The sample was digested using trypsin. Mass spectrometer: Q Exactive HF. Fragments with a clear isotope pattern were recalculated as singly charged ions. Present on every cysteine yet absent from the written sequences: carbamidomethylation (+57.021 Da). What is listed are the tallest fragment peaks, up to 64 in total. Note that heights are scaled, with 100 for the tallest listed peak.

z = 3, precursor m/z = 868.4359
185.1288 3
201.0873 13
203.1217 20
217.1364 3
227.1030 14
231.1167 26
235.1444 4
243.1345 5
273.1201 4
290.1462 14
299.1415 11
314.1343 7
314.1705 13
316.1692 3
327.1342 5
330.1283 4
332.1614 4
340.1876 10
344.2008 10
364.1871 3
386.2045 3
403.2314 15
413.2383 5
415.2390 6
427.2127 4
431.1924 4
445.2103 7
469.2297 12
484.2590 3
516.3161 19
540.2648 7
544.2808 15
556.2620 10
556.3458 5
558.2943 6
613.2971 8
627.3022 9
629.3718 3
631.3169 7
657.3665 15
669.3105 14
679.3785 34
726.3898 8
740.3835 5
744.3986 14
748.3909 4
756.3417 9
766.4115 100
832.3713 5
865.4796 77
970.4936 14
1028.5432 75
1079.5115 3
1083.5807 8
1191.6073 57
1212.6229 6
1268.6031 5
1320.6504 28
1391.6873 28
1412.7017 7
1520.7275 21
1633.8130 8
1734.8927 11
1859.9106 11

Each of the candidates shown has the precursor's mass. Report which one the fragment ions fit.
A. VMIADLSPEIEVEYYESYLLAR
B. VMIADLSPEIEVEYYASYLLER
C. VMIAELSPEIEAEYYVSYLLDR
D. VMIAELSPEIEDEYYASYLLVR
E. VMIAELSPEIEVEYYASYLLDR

VMIAELSPEIEAEYYVSYLLDR, candidate C.

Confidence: 99%
Annotation: [(185.13, "internal-IA"), (201.09, "internal-AE"), (203.12, "a2"), (227.10, "internal-PE"), (231.12, "b2"), (243.13, "internal-EL"), (273.12, "y2-17"), (290.15, "y2"), (299.14, "internal-YY-28"), (314.13, "internal-SPE"), (314.17, "internal-IAE"), (316.17, "internal-MIA"), (327.13, "internal-YY"), (330.13, "internal-EAE"), (340.19, "internal-PEI"), (344.20, "b3"), (364.19, "internal-SYL"), (386.20, "y3-17"), (403.23, "y3"), (415.24, "b4"), (445.21, "internal-MIAE"), (469.23, "internal-PEIE"), (516.32, "y4"), (540.26, "internal-PEIEA"), (544.28, "b5"), (629.37, "a6"), (657.37, "b6"), (669.31, "internal-PEIEAE"), (679.38, "y5"), (726.39, "b7-18"), (744.40, "b7"), (766.41, "y6"), (865.48, "y7"), (970.49, "b9"), (1028.54, "y8"), (1083.58, "b10"), (1191.61, "y9"), (1212.62, "b11"), (1320.65, "y10"), (1391.69, "y11"), (1412.70, "b13"), (1520.73, "y12"), (1633.81, "y13"), (1859.91, "y15")]